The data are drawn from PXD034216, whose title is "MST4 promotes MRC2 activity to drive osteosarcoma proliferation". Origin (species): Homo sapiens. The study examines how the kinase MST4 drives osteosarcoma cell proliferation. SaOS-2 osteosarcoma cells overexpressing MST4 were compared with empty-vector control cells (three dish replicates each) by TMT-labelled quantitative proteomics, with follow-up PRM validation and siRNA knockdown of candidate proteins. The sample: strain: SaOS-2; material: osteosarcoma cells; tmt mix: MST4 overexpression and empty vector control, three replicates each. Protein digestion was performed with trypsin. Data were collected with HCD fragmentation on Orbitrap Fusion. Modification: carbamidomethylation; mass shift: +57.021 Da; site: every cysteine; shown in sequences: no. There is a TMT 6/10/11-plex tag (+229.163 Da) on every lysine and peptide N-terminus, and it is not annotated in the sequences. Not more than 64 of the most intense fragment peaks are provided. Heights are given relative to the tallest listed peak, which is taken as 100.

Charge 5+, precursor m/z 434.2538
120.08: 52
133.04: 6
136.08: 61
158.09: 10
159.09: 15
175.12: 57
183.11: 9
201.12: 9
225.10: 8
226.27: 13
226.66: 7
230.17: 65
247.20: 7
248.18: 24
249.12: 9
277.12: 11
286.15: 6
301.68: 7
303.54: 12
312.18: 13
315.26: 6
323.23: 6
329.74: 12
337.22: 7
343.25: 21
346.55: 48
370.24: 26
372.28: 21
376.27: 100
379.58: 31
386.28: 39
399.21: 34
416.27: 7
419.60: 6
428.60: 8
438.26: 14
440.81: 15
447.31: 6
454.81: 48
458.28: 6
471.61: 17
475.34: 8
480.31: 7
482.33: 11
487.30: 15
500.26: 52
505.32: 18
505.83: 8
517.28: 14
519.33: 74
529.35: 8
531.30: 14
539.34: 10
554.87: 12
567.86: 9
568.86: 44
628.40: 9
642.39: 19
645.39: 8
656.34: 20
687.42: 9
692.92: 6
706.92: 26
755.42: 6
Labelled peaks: 175.12 is y1 +R; 312.18 is y2 +H; 399.21 is y3 +S; 500.26 is y4 +T; 656.34 is y6 +GV; 755.42 is y7 +V; 329.74 is b2^2 +KA; 386.28 is b3^2 +I; 454.81 is b4^2 +H; 303.54 is b4^3; 519.33 is b5^2 +E; 346.55 is b5^3; 568.86 is b6^2 +V; 379.58 is b6^3; 642.39 is b7^2 +F; 428.60 is b7^3; 706.92 is b8^2 +E; 471.61 is b8^3; 158.09 is y1-NH3; 183.11 is VT-H2O internal; 201.12 is VT internal; 225.10 is SH internal; 249.12 is FE-CO internal; 277.12 is FE internal; 120.08 is F immonium; 230.17 is cleaved tag
Interpretation: KAIHEVFEVGVTSHR - 99%
Monoisotopic mass: 2166.2315 Da
Precursor mass error: +0.5 ppm
Backbone bonds with an ion: 12 of 14
Source protein: Ras-related GTP-binding protein C (RRAGC, Q9HB90)
Species: Homo sapiens
Measured neutral mass: 2166.233 Da
Stretches of unproven order: K1-A2, G10-V11